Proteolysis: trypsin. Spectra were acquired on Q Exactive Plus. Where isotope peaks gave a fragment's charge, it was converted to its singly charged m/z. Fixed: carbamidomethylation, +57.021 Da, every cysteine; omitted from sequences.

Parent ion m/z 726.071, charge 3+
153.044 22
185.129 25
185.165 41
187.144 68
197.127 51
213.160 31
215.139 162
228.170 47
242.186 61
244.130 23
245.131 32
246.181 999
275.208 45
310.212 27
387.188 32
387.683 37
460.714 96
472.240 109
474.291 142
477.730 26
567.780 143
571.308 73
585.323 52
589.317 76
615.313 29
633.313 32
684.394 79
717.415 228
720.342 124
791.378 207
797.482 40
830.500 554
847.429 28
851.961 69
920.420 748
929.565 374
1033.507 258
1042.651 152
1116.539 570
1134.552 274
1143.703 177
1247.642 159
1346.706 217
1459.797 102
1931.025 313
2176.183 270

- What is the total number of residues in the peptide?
  Length: 19 residues.

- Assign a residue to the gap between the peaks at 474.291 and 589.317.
  The separation is 115.026, consistent with aspartate (D) at residue mass 115.027.

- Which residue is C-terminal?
  Lysine (K).

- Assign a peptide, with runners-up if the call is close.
  RNFSQSAELTLVLKDIDVK
Probability: 99%
Alternatives: none close

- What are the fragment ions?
  y2 at 246.181, b8 at 920.420, b10-H2O at 1116.539, y7 at 830.500, y8 at 929.565, b17 at 1931.025, b10 at 1134.552, b9 at 1033.507, y6 at 717.415, b12 at 1346.706, b7 at 791.378, y10 at 1143.703, int(LT) at 215.139, b11 at 1247.642, y9 at 1042.651, b10²⁺ at 567.780, y4 at 474.291, b6 at 720.342, int(KDID) at 472.240, b13 at 1459.797, b8²⁺ at 460.714, y5 at 589.317, y5-H2O at 571.308, b15²⁺ at 851.961, int(LT-CO) at 187.144, int(LK) at 242.186, int(LT-H2O) at 197.127, y2-H2O at 228.170, int(LV-CO) at 185.165, b7-NH3²⁺ at 387.683, b7-H2O²⁺ at 387.188, b5 at 633.313, int(LV) at 213.160, b11-H2O²⁺ at 615.313, int(KD) at 244.130

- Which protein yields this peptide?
  Large ribosomal subunit protein uL1 (rpl1p, A0A060HL59), residues 32 to 50.

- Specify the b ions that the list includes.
  b5, b6, b7, b8, b9, b10, b11, b12, b13, b15 and b17.

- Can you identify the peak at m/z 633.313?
  At m/z 633.313 the ion is b5, which denotes the first 5 residues (RNFSQ), charge 1+.

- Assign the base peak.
  m/z 246.181 = y2; the last 2 residues (VK), charge 1+.